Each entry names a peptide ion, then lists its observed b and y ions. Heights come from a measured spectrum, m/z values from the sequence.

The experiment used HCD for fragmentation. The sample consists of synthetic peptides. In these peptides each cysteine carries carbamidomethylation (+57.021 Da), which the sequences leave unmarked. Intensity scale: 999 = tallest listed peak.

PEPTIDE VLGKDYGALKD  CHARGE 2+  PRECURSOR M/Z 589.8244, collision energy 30
134.045 35 y1
213.160 368 b2
262.140 473 y2
270.181 35 b3
375.224 88 y3
446.261 18 y4
455.237 53 y8^2
483.748 543 y9^2
503.282 88 y5
513.303 123 b5
523.306 53 b10^2
540.290 701 y10^2
666.346 193 y6
676.366 53 b6
733.388 53 b7
781.373 245 y7
804.425 228 b8
917.509 491 b9
966.489 999 y9
1079.573 88 y10

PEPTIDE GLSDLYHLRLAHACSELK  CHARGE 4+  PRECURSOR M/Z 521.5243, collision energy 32
147.113 150 y1
171.113 190 b2
258.145 30 b3
260.197 250 y2
422.703 50 y7^2
476.271 20 y4
478.926 100 y12^3
533.280 140 y13^3
570.975 260 y14^3
592.814 40 y10^2
609.317 180 y15^3
636.302 60 y5
638.328 999 y16^3
649.356 120 y11^2
707.339 110 y6
717.885 290 y12^2
799.417 200 y13^2
804.409 10 b14^2
844.398 70 y7
855.959 60 y14^2
913.473 10 y15^2
915.435 20 y8

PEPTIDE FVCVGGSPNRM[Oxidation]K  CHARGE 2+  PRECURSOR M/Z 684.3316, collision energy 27
147.113 90 y1
247.144 200 b2
407.175 559 b3
431.714 40 y8^2
481.248 40 y9^2
506.243 70 b4
561.263 999 y10^2
610.797 110 y11^2
620.286 40 b6
661.345 200 y5
748.377 70 y6
805.398 180 y7
862.420 689 y8
961.488 290 y9
1121.519 270 y10
1221.550 40 b11